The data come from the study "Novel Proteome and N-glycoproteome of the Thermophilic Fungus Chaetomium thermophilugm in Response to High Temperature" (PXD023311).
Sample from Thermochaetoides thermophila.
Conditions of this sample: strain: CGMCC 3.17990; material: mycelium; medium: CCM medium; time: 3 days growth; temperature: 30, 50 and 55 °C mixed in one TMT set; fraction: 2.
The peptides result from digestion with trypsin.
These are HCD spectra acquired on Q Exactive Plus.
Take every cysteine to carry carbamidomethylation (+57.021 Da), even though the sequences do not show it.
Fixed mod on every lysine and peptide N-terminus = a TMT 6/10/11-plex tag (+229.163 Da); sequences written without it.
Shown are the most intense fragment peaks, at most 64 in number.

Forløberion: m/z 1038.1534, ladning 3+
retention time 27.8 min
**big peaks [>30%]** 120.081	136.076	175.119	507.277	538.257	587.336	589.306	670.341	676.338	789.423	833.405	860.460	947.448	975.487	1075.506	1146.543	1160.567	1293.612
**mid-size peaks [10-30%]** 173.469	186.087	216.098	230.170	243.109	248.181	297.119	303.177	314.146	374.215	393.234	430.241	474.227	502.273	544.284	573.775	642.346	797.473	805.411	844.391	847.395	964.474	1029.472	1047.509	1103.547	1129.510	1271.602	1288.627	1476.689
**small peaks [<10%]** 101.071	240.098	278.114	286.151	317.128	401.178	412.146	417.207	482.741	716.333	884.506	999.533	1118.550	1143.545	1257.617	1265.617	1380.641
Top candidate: YNYYNQAFSQQGMQGQDALSSQAQR, probability 0.99
Formula: C130[13C]4H199N38[15N]O45S
Theoretical neutral mass: 3111.4308 Da
Bond coverage: 22 of 24
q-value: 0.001
Residues whose order the peaks leave open: G12-M13
What each peak is: [(101.071, "imm(Q)"), (120.081, "imm(F)"), (136.076, "imm(Y)"), (175.119, "y1+"), (186.087, "QG internal"), (216.098, "SQ internal"), (230.170, "whole tag"), (243.109, "NQ internal"), (278.114, "NY internal"), (286.151, "y2-NH3+"), (303.177, "y2+"), (314.146, "NQA internal"), (317.128, "QGM internal"), (374.215, "y3+"), (393.234, "b1+"), (401.178, "SQQG internal"), (502.273, "y4+"), (507.277, "b2+"), (589.306, "y5+"), (642.346, "a3+"), (670.341, "b3+"), (676.338, "y6+"), (789.423, "y7+"), (805.411, "a4+"), (833.405, "b4+"), (860.460, "y8+"), (947.448, "b5+"), (975.487, "y9+"), (1047.509, "a6+"), (1075.506, "b6+"), (1103.547, "y10+"), (1118.550, "a7+"), (1129.510, "b7-NH3+"), (1143.545, "y11-NH3+"), (1146.543, "b7+"), (1160.567, "y11+"), (1265.617, "a8+"), (1271.602, "y12-NH3+"), (1288.627, "y12+"), (1293.612, "b8+"), (1380.641, "b9+"), (1476.689, "y14+")]